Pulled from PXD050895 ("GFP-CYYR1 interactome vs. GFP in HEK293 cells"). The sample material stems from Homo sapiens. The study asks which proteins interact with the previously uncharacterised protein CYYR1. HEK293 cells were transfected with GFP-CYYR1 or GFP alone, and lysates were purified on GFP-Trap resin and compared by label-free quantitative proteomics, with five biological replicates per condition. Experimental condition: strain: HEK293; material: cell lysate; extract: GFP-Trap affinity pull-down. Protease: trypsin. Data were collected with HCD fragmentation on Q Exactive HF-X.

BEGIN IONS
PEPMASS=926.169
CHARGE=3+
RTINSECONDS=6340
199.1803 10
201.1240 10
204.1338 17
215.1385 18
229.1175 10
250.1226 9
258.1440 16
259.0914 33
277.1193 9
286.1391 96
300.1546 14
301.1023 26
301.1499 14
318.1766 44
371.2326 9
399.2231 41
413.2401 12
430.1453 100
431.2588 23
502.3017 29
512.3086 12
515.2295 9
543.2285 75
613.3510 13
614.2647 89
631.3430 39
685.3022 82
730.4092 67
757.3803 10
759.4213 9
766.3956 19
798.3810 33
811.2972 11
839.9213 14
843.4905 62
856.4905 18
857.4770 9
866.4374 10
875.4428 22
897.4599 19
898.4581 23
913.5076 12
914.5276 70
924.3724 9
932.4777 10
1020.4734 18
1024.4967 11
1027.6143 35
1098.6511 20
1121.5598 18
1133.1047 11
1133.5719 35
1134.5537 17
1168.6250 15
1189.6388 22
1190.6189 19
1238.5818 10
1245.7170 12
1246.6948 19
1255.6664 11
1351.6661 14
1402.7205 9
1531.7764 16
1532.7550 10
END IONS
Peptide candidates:
1) DGLILTSRGPGTSFEFALAIVEALNGK (almost certain)
Formula: C125H202N32O39; Calculated monoisotopic mass: 2775.4807 Da; Bonds covered: 20 of 26; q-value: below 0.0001; From protein: Parkinson disease protein 7 (PARK7, Q99497); Position in protein: 149-175; Protein's organism: Homo sapiens
Fragment assignments: internal-VE-CO (201.1240); y2 (204.1338); internal-LT (215.1385); internal-VE (229.1175); a3 (258.1440); internal-FE (277.1193); b3 (286.1391); internal-VEA (300.1546); y3-NH3 (301.1499); y3 (318.1766); b4 (399.2231); y8-H2O(2+) (413.2401); y4 (431.2588); y5 (502.3017); b5 (512.3086); b6 (613.3510); y6 (631.3430); y7 (730.4092); b15-H2O(2+) (757.3803); b15(2+) (766.3956); b16(2+) (839.9213); y8 (843.4905); b8 (856.4905); b17-H2O(2+) (866.4374); b17(2+) (875.4428); b9 (913.5076); y9 (914.5276); y10 (1027.6143); y11 (1098.6511); y22(2+) (1133.1047); b12 (1168.6250); y23(2+) (1189.6388); y12 (1245.7170); b13 (1255.6664); b14 (1402.7205); b15 (1531.7764)